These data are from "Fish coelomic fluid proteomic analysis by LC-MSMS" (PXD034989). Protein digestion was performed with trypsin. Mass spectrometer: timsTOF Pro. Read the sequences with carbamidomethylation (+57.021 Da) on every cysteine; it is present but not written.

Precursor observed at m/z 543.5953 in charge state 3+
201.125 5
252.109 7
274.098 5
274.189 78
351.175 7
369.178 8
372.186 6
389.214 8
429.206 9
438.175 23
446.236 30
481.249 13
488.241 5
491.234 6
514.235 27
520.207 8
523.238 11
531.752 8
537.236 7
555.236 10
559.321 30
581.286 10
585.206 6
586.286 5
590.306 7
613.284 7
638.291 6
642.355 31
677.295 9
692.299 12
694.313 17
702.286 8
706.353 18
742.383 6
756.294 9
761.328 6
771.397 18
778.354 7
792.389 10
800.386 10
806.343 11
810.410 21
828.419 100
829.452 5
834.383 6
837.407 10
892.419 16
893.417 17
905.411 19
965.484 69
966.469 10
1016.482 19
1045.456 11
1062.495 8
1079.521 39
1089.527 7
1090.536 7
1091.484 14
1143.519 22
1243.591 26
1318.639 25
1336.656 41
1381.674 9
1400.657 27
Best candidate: EVGTVNHGEM[+15.9949]IGDVR
P(correct): 0.99
Runners-up: none found
Modifications: oxidation on M10 | Chemical formula: C66H109N21O25S | Monoisotopic mass: 1627.7624 Da | Matched intensity: 60% | Backbone bonds with an ion: 8 of 14 | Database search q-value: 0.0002
Matched peaks:
- 201.125: a2
- 274.189: y2
- 351.175: int. VNH
- 369.178: b7^2
- 372.186: y3-NH3
- 389.214: y3
- 429.206: y4-NH3
- 438.175: int. NHGE
- 446.236: y4
- 559.321: y5
- 613.284: y11-NH3^2
- 642.355: y6-CH4SO
- 706.353: y6
- 771.397: y7-CH4SO
- 828.419: y8-CH4SO
- 892.419: y8
- 893.417: y8 M+1
- 905.411: b9-H2O
- 965.484: y9-CH4SO
- 1079.521: y10-CH4SO
- 1143.519: y10
- 1336.656: y13-CH4SO
- 1400.657: y13